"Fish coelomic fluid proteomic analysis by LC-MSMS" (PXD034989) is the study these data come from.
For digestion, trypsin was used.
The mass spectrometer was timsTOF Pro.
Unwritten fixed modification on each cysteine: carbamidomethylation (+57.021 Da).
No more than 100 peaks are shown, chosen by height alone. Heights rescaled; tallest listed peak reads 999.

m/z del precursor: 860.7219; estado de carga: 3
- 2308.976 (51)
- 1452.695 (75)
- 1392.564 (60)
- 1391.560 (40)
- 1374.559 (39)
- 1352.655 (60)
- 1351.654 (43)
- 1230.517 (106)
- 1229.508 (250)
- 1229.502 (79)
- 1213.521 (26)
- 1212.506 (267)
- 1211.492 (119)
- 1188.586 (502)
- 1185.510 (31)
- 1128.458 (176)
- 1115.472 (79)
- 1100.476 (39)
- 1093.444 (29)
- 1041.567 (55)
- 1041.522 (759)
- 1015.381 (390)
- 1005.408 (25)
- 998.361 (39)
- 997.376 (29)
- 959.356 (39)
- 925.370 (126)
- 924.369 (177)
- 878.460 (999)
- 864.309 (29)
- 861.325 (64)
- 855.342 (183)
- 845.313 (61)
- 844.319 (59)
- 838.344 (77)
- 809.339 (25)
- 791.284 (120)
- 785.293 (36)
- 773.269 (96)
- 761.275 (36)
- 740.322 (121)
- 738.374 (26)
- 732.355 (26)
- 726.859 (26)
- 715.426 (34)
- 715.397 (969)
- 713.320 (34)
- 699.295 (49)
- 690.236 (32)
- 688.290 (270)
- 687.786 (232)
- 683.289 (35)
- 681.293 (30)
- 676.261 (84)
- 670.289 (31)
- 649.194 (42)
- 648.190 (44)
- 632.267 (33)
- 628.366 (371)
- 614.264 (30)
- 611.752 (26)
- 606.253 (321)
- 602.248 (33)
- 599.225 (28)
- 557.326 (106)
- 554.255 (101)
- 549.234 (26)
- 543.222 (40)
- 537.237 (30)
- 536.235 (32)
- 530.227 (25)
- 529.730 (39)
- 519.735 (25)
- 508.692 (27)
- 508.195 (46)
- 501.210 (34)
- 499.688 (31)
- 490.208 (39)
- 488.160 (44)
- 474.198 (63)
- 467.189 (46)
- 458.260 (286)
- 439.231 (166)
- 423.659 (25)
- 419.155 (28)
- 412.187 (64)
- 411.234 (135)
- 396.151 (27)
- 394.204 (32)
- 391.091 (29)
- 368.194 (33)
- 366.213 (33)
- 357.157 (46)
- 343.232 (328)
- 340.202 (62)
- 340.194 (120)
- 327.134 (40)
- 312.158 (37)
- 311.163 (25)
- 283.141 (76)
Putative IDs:
1) GGGPVADDADCITYFYYSAVDPVK | 99%
Mods: only the fixed ones
Chemical formula: C116H166N26O39S
Precursor mass error: -3.4 ppm
Bonds covered: 16 of 23
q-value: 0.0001
Precursor neutral mass: 2579.144 Da
Order taken from the database: G1-V5, D8-A9, P22-K24
Peaks accounted for:
- 878.460: y_8
- 715.397: y_7
- 1041.522: y_9
- 1188.586: y_10
- 1015.381: b_11
- 628.366: y_6
- 343.232: y_3
- 458.260: y_4
- 1229.508: b_13
- 855.342: b_10
- 1128.458: b_12
- 439.231: b_6
- 411.234: a_6
- 740.322: b_9
- 1211.492: b_13-H2O
- 557.326: y_5
- 1230.517: b_13 13C
- 554.255: b_7
- 1452.695: y_12
- 412.187: internal-TYF
- 474.198: internal-YFY
- 1352.655: y_11 13C
- 1392.564: b_14
- 1351.654: y_11
- 327.134: internal-YY
- 1374.559: b_14-H2O
- 368.194: b_5
- 536.235: b_7-H2O
- 997.376: b_11-H2O
- 726.859: y_12^2